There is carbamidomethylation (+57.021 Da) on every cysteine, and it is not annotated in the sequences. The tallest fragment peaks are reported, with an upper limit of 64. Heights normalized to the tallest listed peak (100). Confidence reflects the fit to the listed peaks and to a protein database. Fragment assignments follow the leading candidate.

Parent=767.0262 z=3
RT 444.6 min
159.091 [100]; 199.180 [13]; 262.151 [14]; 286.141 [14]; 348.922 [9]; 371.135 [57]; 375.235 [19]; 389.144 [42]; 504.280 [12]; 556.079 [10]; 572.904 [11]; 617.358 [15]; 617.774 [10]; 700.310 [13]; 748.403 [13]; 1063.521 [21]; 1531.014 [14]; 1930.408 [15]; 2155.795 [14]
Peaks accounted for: 262.151 is y2+, 375.235 is y3+, 504.280 is y4+, 617.358 is y5+, 748.403 is y6+, 1063.521 is y10+, 389.144 is b3+, 371.135 is b3-H2O+, 286.141 is internal AVD, 159.091 is imm. W
Peptide: DSWIFGAVDASSGGSNMLEISR 0.90
Chemical formula: C98H151N27O35S
Bonds covered: 7 of 21
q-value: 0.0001
From protein: glutamate carboxypeptidase II (TRIADDRAFT_64334, B3SAI0)
Precursor neutral mass: 2298.057 Da

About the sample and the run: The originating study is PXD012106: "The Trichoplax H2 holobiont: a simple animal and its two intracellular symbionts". The sample originates from Trichoplax sp. H2. Experimental condition: material: whole animals. Proteolysis: trypsin. The instrument in this experiment was Q Exactive; ions were fragmented by HCD.